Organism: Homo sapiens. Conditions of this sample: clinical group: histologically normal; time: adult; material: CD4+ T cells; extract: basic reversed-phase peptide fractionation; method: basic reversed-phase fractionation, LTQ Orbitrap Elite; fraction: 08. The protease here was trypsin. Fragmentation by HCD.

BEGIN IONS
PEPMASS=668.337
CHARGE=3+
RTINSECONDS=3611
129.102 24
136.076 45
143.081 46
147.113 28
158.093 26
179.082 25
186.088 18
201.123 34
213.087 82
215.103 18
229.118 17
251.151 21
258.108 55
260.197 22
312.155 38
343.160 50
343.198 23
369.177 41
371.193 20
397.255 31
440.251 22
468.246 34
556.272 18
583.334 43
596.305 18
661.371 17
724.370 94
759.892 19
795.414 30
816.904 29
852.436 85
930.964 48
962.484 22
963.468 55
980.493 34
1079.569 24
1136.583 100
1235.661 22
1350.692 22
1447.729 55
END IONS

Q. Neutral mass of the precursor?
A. By the relation M = (m/z − 1.00728) × 3, M is 2001.989 Da.

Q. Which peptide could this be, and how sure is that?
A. [Carbamyl]-VDINAPDVGVQGPDWHLK, firm

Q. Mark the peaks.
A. 1136.583 = y10, 724.370 = y13^2+, 852.436 = y7, 213.087 = internal PD, 258.108 = b2, 1447.729 = y13, 963.468 = y8-17, 343.160 = internal DIN, 930.964 = y17^2+, 143.081 = b1, 583.334 = y4, 369.177 = internal PDVG, 312.155 = internal PDV, 980.493 = y8, 468.246 = internal PDVGV, 201.123 = internal DI-28, 397.255 = y3, 795.414 = y6, 816.904 = y15^2+, 147.113 = y1, 158.093 = internal NA-28, 129.102 = y1-18, 1079.569 = y9, 343.198 = a3, 1235.661 = y11, 260.197 = y2, 962.484 = y8-18, 251.151 = internal HL, 371.193 = b3, 759.892 = y14^2+, 215.103 = internal DV, 596.305 = internal PDVGVQ, 186.088 = internal NA, 556.272 = b5, 229.118 = internal DI